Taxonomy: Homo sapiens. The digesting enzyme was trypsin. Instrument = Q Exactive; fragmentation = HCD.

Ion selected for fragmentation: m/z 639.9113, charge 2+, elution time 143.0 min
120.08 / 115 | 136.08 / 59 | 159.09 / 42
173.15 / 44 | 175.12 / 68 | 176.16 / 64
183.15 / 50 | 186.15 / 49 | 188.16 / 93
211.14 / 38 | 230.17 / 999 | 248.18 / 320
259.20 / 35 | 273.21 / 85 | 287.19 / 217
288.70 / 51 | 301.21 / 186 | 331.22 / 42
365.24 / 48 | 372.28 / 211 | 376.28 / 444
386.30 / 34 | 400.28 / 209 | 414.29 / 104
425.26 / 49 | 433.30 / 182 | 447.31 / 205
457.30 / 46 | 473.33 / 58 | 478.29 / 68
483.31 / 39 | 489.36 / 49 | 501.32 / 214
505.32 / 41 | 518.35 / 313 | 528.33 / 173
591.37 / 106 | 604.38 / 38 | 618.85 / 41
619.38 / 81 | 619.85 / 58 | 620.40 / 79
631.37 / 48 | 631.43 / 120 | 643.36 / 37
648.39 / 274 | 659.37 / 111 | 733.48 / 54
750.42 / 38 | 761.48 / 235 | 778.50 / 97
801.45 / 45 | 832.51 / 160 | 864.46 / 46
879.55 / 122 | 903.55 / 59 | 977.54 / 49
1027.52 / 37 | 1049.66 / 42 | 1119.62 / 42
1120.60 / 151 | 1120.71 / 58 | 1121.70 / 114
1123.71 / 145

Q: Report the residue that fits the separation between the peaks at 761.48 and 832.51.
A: Peak-to-peak difference 71.03; matches alanine (A), residue mass 71.04.

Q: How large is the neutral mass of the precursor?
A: In daltons, 1277.808, from (m/z − 1.00728) × 2.

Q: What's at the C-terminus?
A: Lysine [K].

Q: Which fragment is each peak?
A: 230.17 intact tag, 376.28 y1, 518.35 y3, 648.39 b4, 761.48 b5, 287.19 b1, 501.32 b3, 372.28 a2, 400.28 b2, 447.31 y2, 832.51 b6, 879.55 y6, 631.43 y4, 120.08 Imm-F, 778.50 y5, 620.40 a4, 903.55 b7, 473.33 a3, 733.48 a5, 483.31 b3-18, 259.20 a1

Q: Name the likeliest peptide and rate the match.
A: {"[TMT6plex]-GITFIAAK[TMT6plex]": "99%"}

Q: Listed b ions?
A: b1, b2, b3, b4, b5, b6 and b7.